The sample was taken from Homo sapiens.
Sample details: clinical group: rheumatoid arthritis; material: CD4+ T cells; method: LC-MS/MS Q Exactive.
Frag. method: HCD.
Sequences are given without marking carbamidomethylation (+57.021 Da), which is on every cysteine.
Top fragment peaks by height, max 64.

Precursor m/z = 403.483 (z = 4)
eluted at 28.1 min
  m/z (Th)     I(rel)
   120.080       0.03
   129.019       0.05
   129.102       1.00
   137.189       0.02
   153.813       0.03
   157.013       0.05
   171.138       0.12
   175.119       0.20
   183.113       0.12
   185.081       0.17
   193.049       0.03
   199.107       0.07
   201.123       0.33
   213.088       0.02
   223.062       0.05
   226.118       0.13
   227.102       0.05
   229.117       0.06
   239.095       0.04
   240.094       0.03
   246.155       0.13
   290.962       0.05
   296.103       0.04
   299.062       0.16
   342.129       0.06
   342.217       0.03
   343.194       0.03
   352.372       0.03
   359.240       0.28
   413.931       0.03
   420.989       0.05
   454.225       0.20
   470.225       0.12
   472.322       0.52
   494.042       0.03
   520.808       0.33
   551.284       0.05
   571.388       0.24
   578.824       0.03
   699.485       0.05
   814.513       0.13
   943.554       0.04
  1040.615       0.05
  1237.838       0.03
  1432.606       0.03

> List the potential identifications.
1) VEVKDPEDKVILAR 99%

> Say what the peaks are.
175.119 y1, 199.107 internal PE-CO, 201.123 a2, 213.088 internal DP, 227.102 internal PE, 229.117 b2, 246.155 y2, 342.129 internal DPE, 342.217 y3-NH3, 343.194 internal VKD, 359.240 y3, 470.225 internal KDPE, 472.322 y4, 520.808 y9^2+, 571.388 y5, 699.485 y6, 814.513 y7, 943.554 y8, 1040.615 y9

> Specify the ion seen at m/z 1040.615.
The peak at m/z 1040.615 comes from y9, that is, the last 9 residues (PEDKVILAR), charge 1+.

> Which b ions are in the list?
b2.

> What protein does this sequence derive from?
Transmembrane emp24 domain-containing protein 9 (TMED9, Q9BVK6), residues 87 to 100.